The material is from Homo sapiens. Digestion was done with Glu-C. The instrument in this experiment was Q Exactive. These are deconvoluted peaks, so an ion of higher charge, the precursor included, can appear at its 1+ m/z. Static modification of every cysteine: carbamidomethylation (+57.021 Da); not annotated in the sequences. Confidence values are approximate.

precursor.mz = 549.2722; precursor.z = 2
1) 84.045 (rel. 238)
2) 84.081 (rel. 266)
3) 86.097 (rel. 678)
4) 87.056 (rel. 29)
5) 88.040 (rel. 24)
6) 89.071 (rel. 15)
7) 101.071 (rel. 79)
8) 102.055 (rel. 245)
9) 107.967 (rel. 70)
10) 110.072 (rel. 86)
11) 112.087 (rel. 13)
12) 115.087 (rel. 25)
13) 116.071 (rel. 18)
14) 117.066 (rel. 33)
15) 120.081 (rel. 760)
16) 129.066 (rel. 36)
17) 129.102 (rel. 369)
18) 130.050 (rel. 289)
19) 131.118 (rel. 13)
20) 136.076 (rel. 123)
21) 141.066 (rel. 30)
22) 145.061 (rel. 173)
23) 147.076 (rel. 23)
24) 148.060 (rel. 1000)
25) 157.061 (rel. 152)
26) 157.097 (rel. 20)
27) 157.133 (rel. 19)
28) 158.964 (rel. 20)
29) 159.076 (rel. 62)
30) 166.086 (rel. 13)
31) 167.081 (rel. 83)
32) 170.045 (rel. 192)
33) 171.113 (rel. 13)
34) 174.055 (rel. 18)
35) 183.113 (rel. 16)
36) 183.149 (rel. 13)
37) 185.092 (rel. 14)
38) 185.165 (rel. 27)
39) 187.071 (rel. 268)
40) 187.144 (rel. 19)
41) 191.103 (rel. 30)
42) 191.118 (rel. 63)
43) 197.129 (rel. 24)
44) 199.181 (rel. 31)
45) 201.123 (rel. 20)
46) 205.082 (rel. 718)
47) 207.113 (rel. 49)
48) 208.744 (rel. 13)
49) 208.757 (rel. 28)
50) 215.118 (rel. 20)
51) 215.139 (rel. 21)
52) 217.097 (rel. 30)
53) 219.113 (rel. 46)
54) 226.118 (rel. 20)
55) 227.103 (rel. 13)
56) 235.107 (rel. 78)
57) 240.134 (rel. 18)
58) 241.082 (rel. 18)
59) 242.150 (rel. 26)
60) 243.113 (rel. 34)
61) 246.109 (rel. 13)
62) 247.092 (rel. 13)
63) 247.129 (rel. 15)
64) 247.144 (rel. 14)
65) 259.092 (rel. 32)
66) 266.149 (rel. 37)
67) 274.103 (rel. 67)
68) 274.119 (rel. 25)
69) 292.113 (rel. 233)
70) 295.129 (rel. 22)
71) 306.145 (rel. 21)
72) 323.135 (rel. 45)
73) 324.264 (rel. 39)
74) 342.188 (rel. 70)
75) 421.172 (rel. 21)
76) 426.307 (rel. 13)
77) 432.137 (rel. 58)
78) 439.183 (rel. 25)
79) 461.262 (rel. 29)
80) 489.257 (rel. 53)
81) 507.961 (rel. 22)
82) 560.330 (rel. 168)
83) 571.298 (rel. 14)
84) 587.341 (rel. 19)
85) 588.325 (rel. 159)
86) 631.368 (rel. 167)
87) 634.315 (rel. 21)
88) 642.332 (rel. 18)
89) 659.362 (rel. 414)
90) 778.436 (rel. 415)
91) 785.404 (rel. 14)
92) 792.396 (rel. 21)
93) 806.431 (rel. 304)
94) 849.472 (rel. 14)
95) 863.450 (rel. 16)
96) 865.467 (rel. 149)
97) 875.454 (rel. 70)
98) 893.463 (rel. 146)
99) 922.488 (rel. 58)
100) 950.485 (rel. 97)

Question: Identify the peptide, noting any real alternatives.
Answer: AGGRFVAFSGE
Match probability: 99%

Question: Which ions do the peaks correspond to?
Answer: 84.045 -> imm(E-H2O) | 101.071 -> a2 | 102.055 -> imm(E) | 112.087 -> imm(R-NH3) | 117.066 -> int SG-CO | 120.081 -> imm(F) | 129.066 -> b2 | 130.050 -> y1-H2O | 145.061 -> int SG | 148.060 -> y1 | 171.113 -> int VA | 187.071 -> y2-H2O | 191.118 -> int AF-CO | 205.082 -> y2 | 207.113 -> int FS-CO | 217.097 -> int FS-H2O | 219.113 -> int AF | 235.107 -> int FS | 247.144 -> int FV | 274.103 -> y3-H2O | 292.113 -> y3 | 306.145 -> int AFS | 342.188 -> b4 | 421.172 -> y4-H2O | 439.183 -> y4 | 461.262 -> a5 | 489.257 -> b5 | 560.330 -> a6 | 571.298 -> b6-NH3 | 588.325 -> b6 | 631.368 -> a7 | 642.332 -> b7-NH3 | 659.362 -> b7 | 778.436 -> a8 | 806.431 -> b8 | 865.467 -> a9 | 875.454 -> b9-H2O | 893.463 -> b9 | 922.488 -> a10 | 950.485 -> b10

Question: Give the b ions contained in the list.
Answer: b2, b4, b5, b6, b7, b8, b9 and b10.

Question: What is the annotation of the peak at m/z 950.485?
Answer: The m/z 950.485 peak is b10, meaning the first 10 residues (AGGRFVAFSG), charge 1+.

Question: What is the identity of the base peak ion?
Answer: The peak at m/z 148.060 belongs to y1, i.e. the last residue (E), charge 1+.

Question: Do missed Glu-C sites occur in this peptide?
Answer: None were missed.